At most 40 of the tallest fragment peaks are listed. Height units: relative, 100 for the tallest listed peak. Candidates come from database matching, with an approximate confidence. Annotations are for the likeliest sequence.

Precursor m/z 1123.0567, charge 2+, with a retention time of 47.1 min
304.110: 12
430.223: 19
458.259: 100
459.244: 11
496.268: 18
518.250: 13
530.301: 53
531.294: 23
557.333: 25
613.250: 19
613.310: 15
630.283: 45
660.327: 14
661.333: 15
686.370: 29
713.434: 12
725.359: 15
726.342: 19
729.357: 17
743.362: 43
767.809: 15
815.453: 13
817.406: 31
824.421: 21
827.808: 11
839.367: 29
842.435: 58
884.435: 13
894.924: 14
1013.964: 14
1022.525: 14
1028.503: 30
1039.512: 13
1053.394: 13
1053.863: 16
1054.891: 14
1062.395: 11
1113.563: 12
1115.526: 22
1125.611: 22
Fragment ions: 458.259 y4+; 557.333 y5+; 613.250 b6-NH3+; 630.283 b6+; 686.370 y6+; 725.359 b7-H2O+; 726.342 b7-NH3+; 743.362 b7+; 817.406 y7+; 824.421 b8-H2O+; 842.435 b8+; 1022.525 y19++; 1028.503 b10+; 1113.563 y10-NH3+; 1115.526 b11+
Possible identities:
#1 SNSQNVLVGESVDVMEVPVDK (99%)
Modifications: none | Elemental formula: C94H157N25O36S | Calculated mass: 2244.0944 Da | Bond coverage: 10 of 20 | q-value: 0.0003 | Measured neutral mass: 2244.099 Da

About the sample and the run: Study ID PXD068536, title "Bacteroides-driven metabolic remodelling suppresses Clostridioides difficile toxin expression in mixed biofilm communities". Organism(s): Phocaeicola dorei CL02T00C15. Conditions of this sample: strain: CL02T00C15; medium: SAB+ broth. Peptides were generated by digestion with trypsin. Analysis was carried out on timsTOF Pro.